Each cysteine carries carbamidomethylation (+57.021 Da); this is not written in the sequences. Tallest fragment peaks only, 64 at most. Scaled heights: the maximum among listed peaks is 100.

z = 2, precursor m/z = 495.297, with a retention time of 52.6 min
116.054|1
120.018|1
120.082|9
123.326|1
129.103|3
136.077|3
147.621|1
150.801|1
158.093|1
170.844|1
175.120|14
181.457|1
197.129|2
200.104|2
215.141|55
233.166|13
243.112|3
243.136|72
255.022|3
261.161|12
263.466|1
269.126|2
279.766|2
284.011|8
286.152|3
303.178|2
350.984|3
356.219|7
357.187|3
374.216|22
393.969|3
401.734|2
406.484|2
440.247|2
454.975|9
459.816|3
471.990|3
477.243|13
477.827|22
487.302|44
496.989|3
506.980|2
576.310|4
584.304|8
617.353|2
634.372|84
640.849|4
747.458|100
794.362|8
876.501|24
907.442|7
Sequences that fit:
1) LEIFLAQR: 99%
Mods: none
Calculated monoisotopic mass: 988.5706 Da
Share of listed intensity explained: 78%
Species: Homo sapiens
Residues whose order the peaks leave open: none
Ions assigned:
116.054|1 n/a
120.018|1 n/a
120.082|9 F immonium
123.326|1 n/a
129.103|3 n/a
136.077|3 n/a
147.621|1 n/a
150.801|1 n/a
158.093|1 y1-NH3
170.844|1 n/a
175.120|14 y1
181.457|1 n/a
197.129|2 n/a
200.104|2 int(AQ)
215.141|55 a2
233.166|13 int(IF-CO)
243.112|3 n/a
243.136|72 b2
255.022|3 n/a
261.161|12 int(IF)
263.466|1 n/a
269.126|2 n/a
279.766|2 n/a
284.011|8 n/a
286.152|3 y2-NH3
303.178|2 y2
350.984|3 n/a
356.219|7 b3
357.187|3 y3-NH3
374.216|22 y3
393.969|3 n/a
401.734|2 n/a
406.484|2 n/a
440.247|2 n/a
454.975|9 n/a
459.816|3 n/a
471.990|3 n/a
477.243|13 n/a
477.827|22 n/a
487.302|44 y4
496.989|3 n/a
506.980|2 n/a
576.310|4 n/a
584.304|8 n/a
617.353|2 n/a
634.372|84 y5
640.849|4 n/a
747.458|100 y6
794.362|8 n/a
876.501|24 y7
907.442|7 n/a

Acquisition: The sample originates from Homo sapiens. Fragmented by HCD.